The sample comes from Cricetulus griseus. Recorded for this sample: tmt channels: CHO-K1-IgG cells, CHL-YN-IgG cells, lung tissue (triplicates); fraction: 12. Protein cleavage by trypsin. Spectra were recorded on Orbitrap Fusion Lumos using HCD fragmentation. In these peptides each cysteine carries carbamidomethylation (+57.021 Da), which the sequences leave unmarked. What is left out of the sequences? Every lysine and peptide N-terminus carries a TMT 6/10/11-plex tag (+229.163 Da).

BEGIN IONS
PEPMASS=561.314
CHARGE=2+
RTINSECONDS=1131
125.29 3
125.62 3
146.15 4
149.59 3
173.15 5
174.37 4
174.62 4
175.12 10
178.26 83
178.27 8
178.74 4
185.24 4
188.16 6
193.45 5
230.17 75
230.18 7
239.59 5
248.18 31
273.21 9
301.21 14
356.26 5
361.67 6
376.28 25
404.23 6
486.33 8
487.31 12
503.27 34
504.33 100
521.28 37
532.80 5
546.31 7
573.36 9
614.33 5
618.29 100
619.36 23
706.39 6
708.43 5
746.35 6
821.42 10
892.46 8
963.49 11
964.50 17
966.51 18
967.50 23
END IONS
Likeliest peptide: ADSDGAK
Estimated confidence: 0.99
PTMs: only the fixed ones; Elemental formula: C41[13C]8H82N10[15N]2O17; Share of listed intensity explained: 55%; Cleavages seen: 5 of 6; Observed mass: 1120.613 Da; Residues whose order the peaks leave open: G5-A6
Peaks accounted for: 230.17 (tag ion), 273.21 (a1), 301.21 (b1), 376.28 (y1), 486.33 (y3-H2O), 487.31 (y3-NH3), 503.27 (b3), 504.33 (y3), 618.29 (b4), 619.36 (y4), 706.39 (y5), 746.35 (b6), 821.42 (y6)